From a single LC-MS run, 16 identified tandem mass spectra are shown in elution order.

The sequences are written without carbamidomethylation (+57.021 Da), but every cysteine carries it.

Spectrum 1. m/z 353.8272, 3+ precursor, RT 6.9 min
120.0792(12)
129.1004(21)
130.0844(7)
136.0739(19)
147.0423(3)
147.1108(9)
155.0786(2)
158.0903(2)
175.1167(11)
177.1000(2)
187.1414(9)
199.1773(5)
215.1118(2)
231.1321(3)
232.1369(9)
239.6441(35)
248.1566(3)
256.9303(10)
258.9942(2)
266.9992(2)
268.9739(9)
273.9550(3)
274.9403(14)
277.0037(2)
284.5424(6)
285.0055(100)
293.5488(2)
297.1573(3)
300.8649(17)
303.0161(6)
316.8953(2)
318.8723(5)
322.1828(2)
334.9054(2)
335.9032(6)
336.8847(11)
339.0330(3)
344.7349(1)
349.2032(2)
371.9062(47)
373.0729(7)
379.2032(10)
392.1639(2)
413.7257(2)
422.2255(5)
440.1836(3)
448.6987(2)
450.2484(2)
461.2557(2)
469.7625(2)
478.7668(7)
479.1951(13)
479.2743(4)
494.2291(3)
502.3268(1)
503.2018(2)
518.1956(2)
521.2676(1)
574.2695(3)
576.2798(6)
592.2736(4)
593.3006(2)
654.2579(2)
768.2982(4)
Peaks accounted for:
m/z 175.1167: y_1
m/z 232.1369: y_2
m/z 379.2032: y_3
m/z 494.2291: y_4
m/z 654.2579: y_5
m/z 768.2982: y_6
m/z 448.6987: y_7^2
m/z 158.0903: y_1-NH3
m/z 215.1118: y_2-NH3
m/z 440.1836: y_7-NH3^2
m/z 120.0792: immonium F
m/z 136.0739: immonium Y
Peptide candidates: {"YKNCDFGR": "confident"}
Bonds covered: 7 of 7 | Precursor neutral mass: 1058.460 Da

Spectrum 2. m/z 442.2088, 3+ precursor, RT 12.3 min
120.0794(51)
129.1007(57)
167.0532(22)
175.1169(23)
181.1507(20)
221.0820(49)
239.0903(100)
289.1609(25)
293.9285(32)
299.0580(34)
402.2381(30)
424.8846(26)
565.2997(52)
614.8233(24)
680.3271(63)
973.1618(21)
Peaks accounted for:
m/z 175.1169: y_1
m/z 289.1609: y_2
m/z 402.2381: y_3
m/z 565.2997: y_4
m/z 680.3271: y_5
Peptide candidates: {"SGENEKDYINR": "confident"}
Bonds covered: 5 of 10 | Precursor neutral mass: 1323.605 Da

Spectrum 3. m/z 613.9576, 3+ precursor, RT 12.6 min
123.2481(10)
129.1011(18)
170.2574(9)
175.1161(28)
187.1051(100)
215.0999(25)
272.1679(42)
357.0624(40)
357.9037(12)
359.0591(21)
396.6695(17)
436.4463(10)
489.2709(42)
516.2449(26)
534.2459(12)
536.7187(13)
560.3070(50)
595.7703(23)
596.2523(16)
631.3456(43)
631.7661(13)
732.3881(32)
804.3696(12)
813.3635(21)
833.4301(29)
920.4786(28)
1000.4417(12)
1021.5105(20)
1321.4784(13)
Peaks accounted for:
m/z 175.1161: y_1
m/z 489.2709: y_5
m/z 560.3070: y_6
m/z 631.3456: y_7
m/z 732.3881: y_8
m/z 833.4301: y_9
m/z 1021.5105: y_11
m/z 813.3635: y_17^2
m/z 215.0999: b_2
m/z 804.3696: y_17-H2O^2
m/z 596.2523: b_12-H2O^2
m/z 631.7661: b_13-H2O^2
m/z 187.1051: a_2
Peptide candidates: {"DVDGHGTHTSTTAAGSAVR": "probable"}
Bonds covered: 8 of 18 | Precursor neutral mass: 1838.851 Da

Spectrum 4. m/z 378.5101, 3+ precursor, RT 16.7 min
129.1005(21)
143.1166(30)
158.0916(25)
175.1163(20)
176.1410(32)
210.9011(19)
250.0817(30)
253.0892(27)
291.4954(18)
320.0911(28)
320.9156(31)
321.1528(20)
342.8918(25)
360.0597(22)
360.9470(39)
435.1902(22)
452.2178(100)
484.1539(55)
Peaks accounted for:
m/z 175.1163: y_1
m/z 452.2178: y_4
m/z 253.0892: b_2
m/z 484.1539: b_4
m/z 158.0916: y_1-NH3
m/z 321.1528: y_2-NH3
m/z 435.1902: y_4-NH3
Peptide candidates: {"DHACVVGGYR": "probable"}
Bonds covered: 4 of 9 | Precursor neutral mass: 1132.508 Da

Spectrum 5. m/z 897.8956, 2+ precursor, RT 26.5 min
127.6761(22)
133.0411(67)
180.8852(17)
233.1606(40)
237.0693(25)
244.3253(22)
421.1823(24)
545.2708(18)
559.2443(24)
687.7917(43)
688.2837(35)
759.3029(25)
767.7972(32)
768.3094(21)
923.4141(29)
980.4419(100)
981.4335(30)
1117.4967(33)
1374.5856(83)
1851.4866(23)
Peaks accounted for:
m/z 545.2708: y_5
m/z 923.4141: y_8
m/z 980.4419: y_9
m/z 1117.4967: y_10
m/z 1374.5856: y_12
m/z 687.7917: y_12^2
m/z 421.1823: b_3
m/z 233.1606: a_2
m/z 133.0411: immonium C(cam)
Peptide candidates: {"FLCPCHGSQYNAQGR": "probable"}
Bonds covered: 5 of 14 | Precursor neutral mass: 1793.777 Da

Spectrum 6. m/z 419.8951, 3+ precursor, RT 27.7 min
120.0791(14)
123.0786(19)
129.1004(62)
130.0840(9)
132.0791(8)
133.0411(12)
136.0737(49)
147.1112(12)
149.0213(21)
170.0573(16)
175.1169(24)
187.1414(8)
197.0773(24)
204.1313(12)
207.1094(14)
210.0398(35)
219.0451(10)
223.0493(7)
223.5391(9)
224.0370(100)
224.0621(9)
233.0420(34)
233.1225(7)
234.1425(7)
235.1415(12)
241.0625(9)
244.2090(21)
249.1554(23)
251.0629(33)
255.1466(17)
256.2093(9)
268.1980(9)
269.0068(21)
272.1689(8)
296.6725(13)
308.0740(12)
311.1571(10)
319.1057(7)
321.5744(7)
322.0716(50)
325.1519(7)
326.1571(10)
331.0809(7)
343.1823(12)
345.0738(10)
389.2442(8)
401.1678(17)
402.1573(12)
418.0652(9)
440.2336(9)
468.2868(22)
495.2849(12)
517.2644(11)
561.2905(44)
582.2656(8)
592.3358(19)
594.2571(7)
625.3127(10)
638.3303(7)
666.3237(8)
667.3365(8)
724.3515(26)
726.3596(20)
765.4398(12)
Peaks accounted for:
m/z 147.1112: y_1
m/z 204.1313: y_2
m/z 495.2849: y_4
m/z 592.3358: y_5
m/z 296.6725: y_5^2
m/z 343.1823: b_2
m/z 440.2336: b_3
m/z 666.3237: b_5
m/z 129.1004: y_1-H2O
m/z 130.0840: y_1-NH3
m/z 326.1571: b_2-NH3
m/z 325.1519: b_5-NH3^2
m/z 638.3303: a_5
m/z 136.0737: immonium Y
Peptide candidates: {"WRPPEPYKGK": "confident"}
Bonds covered: 6 of 9 | Precursor neutral mass: 1256.663 Da

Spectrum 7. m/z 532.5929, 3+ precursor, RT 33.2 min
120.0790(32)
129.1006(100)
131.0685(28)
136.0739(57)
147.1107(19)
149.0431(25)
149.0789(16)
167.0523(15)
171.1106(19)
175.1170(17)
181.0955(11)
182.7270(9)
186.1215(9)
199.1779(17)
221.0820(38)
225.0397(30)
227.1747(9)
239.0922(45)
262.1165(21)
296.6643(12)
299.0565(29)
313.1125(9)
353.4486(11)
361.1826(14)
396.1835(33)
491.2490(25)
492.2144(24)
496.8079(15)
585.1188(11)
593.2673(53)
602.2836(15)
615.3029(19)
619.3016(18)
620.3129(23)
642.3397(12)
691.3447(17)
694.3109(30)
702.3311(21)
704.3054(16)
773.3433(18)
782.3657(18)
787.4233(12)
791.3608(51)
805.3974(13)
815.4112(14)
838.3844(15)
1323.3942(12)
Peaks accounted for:
m/z 147.1107: y_1
m/z 492.2144: y_4
m/z 593.2673: y_5
m/z 694.3109: y_6
m/z 791.3608: y_7
m/z 396.1835: y_7^2
m/z 620.3129: b_5
m/z 691.3447: b_6
m/z 805.3974: b_7
m/z 129.1006: y_1-H2O
m/z 773.3433: y_7-H2O
m/z 361.1826: internal FNV
m/z 120.0790: immonium F
Peptide candidates: {"MKFNVANPTTGCQK": "probable"}
Bonds covered: 7 of 13 | Precursor neutral mass: 1594.757 Da
Probable co-eluting peptide: TRLEDSIYQNTTR (3+), giving y_1 175.1170, y_4 491.2490, b_5 615.3029, b_6 702.3311, y_6 782.3657, b_7 815.4112

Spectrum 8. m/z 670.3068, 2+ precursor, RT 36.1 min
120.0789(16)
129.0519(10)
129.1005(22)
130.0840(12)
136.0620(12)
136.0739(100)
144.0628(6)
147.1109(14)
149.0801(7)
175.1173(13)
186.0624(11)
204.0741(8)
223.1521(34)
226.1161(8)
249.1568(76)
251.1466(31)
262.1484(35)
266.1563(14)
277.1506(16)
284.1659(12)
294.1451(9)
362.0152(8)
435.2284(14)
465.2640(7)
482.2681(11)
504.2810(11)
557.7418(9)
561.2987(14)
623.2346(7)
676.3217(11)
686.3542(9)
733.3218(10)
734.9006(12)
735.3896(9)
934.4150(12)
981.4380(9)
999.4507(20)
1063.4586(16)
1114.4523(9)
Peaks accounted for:
m/z 147.1109: y_1
m/z 294.1451: y_2
m/z 504.2810: y_4
m/z 561.2987: y_5
m/z 676.3217: y_6
m/z 934.4150: y_8
m/z 1063.4586: y_9
m/z 277.1506: b_2
m/z 129.1005: y_1-H2O
m/z 130.0840: y_1-NH3
m/z 999.4507: y_9-CH4SO
m/z 249.1568: a_2
m/z 136.0739: immonium Y
Peptide candidates: {"YLEEEDGPLM(+15.99)K": "confident"}
Bonds covered: 7 of 10 | Precursor neutral mass: 1338.599 Da

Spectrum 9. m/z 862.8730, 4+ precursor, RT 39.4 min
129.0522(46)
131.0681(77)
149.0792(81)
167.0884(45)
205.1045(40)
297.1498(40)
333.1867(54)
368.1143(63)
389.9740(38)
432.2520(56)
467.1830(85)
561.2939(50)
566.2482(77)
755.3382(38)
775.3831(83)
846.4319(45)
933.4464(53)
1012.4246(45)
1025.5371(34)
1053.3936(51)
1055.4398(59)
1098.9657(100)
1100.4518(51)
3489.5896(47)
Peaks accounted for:
m/z 333.1867: y_3
m/z 432.2520: y_4
m/z 561.2939: y_5
m/z 775.3831: y_7
m/z 846.4319: y_8
m/z 933.4464: y_9
m/z 1055.4398: y_19^2
m/z 1098.9657: y_20^2
m/z 368.1143: b_3
m/z 467.1830: b_4
m/z 566.2482: b_5
m/z 1053.3936: b_11
Peptide candidates: {"DDHVVSGNGGDAQSSCTRPEMEGESADVEVSAR": "probable"}
Bonds covered: 12 of 32 | Precursor neutral mass: 3447.463 Da

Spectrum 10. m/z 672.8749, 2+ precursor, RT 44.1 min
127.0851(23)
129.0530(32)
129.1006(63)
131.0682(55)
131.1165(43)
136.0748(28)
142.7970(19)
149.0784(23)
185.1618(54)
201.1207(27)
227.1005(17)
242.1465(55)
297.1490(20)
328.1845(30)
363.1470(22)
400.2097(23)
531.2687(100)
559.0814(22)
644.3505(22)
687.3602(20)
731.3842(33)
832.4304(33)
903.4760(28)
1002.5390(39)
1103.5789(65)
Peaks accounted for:
m/z 531.2687: y_5
m/z 644.3505: y_6
m/z 731.3842: y_7
m/z 832.4304: y_8
m/z 1002.5390: y_10
m/z 1103.5789: y_11
m/z 242.1465: b_2
m/z 400.2097: b_4
m/z 129.1006: y_1-H2O
m/z 201.1207: y_2-NH3
m/z 227.1005: internal PE
Peptide candidates: {"IQTGLTSLPESAK": "confident"}
Bonds covered: 7 of 12 | Precursor neutral mass: 1343.735 Da

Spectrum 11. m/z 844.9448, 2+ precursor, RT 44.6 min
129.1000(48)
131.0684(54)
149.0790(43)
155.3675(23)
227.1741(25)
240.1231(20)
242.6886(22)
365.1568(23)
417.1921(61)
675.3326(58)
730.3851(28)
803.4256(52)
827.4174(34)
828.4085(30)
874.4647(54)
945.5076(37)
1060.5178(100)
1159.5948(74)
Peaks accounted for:
m/z 675.3326: y_7
m/z 803.4256: y_8
m/z 874.4647: y_9
m/z 945.5076: y_10
m/z 1060.5178: y_11
m/z 1159.5948: y_12
m/z 417.1921: b_4
Peptide candidates: {"LSSELVDAAKGSGDAIR": "probable"}
Bonds covered: 7 of 16 | Precursor neutral mass: 1687.875 Da

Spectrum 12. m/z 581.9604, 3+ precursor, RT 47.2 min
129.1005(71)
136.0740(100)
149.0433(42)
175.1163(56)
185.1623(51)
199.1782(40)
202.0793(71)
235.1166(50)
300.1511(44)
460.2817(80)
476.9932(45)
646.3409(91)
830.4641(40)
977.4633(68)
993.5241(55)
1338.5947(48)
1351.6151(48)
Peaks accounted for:
m/z 175.1163: y_1
m/z 460.2817: y_4
m/z 646.3409: y_6
m/z 830.4641: y_8
m/z 993.5241: y_9
m/z 202.0793: b_2
m/z 235.1166: internal PH
m/z 300.1511: internal IAD
m/z 136.0740: immonium Y
Peptide candidates: {"SNESPHVYAIADTAIR": "probable"}
Bonds covered: 6 of 15 | Precursor neutral mass: 1742.859 Da

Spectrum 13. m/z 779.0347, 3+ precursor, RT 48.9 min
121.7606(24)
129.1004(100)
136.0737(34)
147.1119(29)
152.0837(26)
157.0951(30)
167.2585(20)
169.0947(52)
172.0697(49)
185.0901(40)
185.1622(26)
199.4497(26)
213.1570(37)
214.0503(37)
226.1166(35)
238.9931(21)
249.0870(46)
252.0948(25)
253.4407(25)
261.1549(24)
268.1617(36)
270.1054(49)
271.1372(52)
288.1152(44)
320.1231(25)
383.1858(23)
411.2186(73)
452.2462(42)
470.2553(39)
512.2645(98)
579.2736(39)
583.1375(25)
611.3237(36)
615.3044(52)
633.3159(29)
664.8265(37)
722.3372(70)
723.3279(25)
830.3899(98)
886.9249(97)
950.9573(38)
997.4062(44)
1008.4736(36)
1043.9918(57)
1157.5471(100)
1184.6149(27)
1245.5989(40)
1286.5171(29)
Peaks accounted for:
m/z 664.8265: y_10^2
m/z 722.3372: y_11^2
m/z 950.9573: y_15^2
m/z 1008.4736: y_16^2
m/z 1043.9918: y_17^2
m/z 249.0870: b_2
m/z 320.1231: b_3
m/z 185.0901: b_2-CH4SO
m/z 136.0737: immonium Y
Peptide candidates: {"TM(+15.99)ADKLTDDQITEYRESFR": "probable"}
Bonds covered: 5 of 18 | Precursor neutral mass: 2334.082 Da

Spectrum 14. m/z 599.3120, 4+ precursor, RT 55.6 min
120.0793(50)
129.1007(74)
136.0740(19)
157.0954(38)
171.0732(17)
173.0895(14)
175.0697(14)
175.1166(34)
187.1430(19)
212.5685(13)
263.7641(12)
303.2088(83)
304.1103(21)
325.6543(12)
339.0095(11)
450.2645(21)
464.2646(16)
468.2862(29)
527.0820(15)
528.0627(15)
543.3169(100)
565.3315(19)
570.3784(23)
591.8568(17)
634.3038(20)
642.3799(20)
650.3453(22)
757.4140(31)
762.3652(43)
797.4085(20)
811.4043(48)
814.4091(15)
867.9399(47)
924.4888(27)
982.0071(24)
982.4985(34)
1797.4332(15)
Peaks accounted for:
m/z 175.1166: y_1
m/z 303.2088: y_2
m/z 634.3038: y_5
m/z 762.3652: y_6
m/z 811.4043: y_13^2
m/z 867.9399: y_14^2
m/z 924.4888: y_15^2
m/z 982.0071: y_16^2
m/z 157.0954: b_2
m/z 129.1007: a_2
m/z 175.0697: internal SS
m/z 304.1103: internal STD
m/z 120.0793: immonium F
Peptide candidates: {"VGSSTDLITQRVEFVQESDKR": "probable"}
Bonds covered: 9 of 20 | Precursor neutral mass: 2393.219 Da

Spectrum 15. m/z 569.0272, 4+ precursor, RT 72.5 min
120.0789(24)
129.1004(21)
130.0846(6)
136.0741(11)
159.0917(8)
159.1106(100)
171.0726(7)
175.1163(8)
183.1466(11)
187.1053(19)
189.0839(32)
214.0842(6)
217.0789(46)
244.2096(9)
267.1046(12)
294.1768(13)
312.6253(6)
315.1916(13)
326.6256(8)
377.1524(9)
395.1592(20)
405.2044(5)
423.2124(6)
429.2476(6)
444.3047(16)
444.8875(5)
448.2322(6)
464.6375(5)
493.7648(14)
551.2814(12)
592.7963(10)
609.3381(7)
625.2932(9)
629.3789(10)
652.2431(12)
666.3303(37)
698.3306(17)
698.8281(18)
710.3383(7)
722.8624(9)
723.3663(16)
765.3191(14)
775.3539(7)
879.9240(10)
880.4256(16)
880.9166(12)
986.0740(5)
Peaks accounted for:
m/z 175.1163: y_1
m/z 130.0846: y_3^3
m/z 629.3789: y_6
m/z 315.1916: y_6^2
m/z 429.2476: y_8^2
m/z 493.7648: y_9^2
m/z 551.2814: y_10^2
m/z 698.3306: y_12^2
m/z 267.1046: b_2
m/z 395.1592: b_3
m/z 652.2431: b_5
m/z 326.6256: b_5^2
m/z 765.3191: b_6
m/z 666.3303: y_12-CH4SO^2
m/z 377.1524: b_3-H2O
m/z 189.0839: b_3-H2O^2
m/z 120.0789: immonium F
m/z 698.8281: y_12^2 iso1
Peptide candidates: {"EHQPCIIFM(+15.99)DEIDAIGGRR": "confident"}
Bonds covered: 11 of 18 | Precursor neutral mass: 2272.080 Da

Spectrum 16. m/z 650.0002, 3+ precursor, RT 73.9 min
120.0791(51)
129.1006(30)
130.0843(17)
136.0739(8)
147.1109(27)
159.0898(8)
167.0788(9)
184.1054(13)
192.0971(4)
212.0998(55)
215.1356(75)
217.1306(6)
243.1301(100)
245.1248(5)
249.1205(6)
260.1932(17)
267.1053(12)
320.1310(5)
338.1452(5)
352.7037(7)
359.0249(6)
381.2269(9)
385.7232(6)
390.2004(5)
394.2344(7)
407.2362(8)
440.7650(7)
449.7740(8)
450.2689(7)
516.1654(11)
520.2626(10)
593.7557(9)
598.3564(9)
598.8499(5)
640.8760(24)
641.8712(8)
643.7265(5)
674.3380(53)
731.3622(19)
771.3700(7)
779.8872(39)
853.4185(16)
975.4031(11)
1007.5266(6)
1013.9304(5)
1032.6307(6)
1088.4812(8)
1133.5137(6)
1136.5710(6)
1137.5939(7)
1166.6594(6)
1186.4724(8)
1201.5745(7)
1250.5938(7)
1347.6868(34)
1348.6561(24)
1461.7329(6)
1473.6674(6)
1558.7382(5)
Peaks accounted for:
m/z 147.1109: y_1
m/z 260.1932: y_2
m/z 1007.5266: y_8
m/z 1136.5710: y_9
m/z 1347.6868: y_11
m/z 674.3380: y_11^2
m/z 1461.7329: y_12
m/z 731.3622: y_12^2
m/z 779.8872: y_13^2
m/z 520.2626: y_13^3
m/z 853.4185: y_14^2
m/z 243.1301: b_2
m/z 390.2004: b_3
m/z 129.1006: y_1-H2O
m/z 130.0843: y_1-NH3
m/z 771.3700: y_13-NH3^2
m/z 215.1356: a_2
m/z 184.1054: internal PN-CO
m/z 212.0998: internal PN
m/z 217.1306: internal FP-CO
m/z 245.1248: internal FP
m/z 120.0791: immonium F
Peptide candidates: {"IEFPNPNEESRFDILK": "probable"}
Bonds covered: 8 of 15 | Precursor neutral mass: 1946.979 Da

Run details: The sample under study is from Arabidopsis thaliana. The study asks how the Arabidopsis circadian clock keeps a period near 24 h across ambient temperatures, focusing on the clock proteins TOC1 and PRR5 and their temperature-dependent degradation by the E3 ligase LKP2. These proteomics runs compare plants at 12 °C and 28 °C. Digestion: trypsin. Mass spectrometer Orbitrap Exploris 480, fragmentation HCD.